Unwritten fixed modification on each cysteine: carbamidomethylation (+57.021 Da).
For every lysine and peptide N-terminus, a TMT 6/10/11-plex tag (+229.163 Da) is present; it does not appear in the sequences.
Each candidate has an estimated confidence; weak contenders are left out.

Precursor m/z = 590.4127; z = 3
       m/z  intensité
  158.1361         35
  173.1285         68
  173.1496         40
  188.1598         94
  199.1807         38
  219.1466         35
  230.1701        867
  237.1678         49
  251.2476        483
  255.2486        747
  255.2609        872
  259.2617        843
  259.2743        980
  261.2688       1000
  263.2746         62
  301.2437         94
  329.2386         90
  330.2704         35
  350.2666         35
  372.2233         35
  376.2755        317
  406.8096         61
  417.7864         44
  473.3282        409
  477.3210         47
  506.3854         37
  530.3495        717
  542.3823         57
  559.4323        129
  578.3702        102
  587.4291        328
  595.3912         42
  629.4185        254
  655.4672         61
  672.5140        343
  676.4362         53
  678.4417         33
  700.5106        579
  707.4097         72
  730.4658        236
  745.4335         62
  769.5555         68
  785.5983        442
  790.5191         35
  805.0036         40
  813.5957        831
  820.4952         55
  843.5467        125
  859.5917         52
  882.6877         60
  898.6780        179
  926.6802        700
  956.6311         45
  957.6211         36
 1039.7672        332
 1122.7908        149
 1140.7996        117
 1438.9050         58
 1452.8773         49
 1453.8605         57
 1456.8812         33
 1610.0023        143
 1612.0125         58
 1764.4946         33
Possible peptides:
1. KLILLTVGPK, 99%
Chemical formula: C76[13C]12H156N15[15N]3O18 | Calculated monoisotopic mass: 1768.2159 Da | Precursor error: +0.2 ppm | Share of listed intensity explained: 48% | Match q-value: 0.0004 | Organism: Mytilus galloprovincialis | Precursor neutral mass: 1768.216 Da | Residues whose order the peaks leave open: none
Fragment assignments: {"y1 +K": 376.2755, "y2 +P": 473.3282, "y2²⁺": 237.1678, "y3 +G": 530.3495, "y4 +V": 629.4185, "y5 +T": 730.4658, "y6 +L": 843.5467, "y7 +L": 956.6311, "b1 +K": 587.4291, "b2 +L": 700.5106, "b3 +I": 813.5957, "b4 +L": 926.6802, "b5 +L": 1039.7672, "b6-H2O": 1122.7908, "a1": 559.4323, "a2": 672.5140, "a3": 785.5983, "tag ion": 230.1701}

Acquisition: organism=Mytilus galloprovincialis. Conditions of this sample: material: oocytes; multiplexed conditions: seawater control, DMSO 1.5 M, ethylene glycol 1.5 M, each cryoprotectant with flash freezing or monitored slow freezing; fraction: 8. Enzyme used for proteolysis: trypsin. Mass spectrometer used: LTQ Orbitrap Elite.